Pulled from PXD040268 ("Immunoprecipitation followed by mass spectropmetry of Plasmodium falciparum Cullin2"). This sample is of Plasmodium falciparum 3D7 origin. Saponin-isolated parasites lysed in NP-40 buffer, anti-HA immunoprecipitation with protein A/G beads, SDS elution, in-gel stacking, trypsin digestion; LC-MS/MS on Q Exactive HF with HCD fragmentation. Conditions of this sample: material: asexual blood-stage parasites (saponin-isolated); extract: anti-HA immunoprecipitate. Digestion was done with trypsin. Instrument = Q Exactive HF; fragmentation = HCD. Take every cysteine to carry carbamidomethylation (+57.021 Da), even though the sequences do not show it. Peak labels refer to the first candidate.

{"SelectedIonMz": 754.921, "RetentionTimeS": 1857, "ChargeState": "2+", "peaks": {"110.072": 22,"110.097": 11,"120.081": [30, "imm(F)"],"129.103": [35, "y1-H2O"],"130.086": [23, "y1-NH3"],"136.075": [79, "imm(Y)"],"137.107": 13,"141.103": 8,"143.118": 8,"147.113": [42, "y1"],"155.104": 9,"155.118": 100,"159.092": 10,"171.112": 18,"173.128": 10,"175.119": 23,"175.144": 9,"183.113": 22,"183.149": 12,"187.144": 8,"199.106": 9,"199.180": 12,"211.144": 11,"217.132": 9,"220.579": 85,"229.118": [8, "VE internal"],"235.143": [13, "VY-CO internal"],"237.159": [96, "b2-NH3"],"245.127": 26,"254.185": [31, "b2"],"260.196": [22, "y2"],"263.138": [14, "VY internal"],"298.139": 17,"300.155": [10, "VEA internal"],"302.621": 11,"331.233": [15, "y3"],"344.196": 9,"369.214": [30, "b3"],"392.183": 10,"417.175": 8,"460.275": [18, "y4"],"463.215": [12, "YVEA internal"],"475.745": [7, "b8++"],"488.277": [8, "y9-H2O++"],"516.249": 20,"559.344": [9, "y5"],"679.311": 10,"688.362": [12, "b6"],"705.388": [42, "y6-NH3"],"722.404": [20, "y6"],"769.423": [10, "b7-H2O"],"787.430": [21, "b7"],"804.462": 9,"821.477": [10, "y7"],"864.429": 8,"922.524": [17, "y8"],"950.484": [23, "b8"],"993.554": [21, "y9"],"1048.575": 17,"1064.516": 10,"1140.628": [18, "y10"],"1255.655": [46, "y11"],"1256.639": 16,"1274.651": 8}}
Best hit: [Delta:H(2)C(2)]-VKDFATVYVEAIK
Confidence: high, 85%
Explained intensity: 56%
Bond coverage: 11 of 12
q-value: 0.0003
Observed mass: 1507.827 Da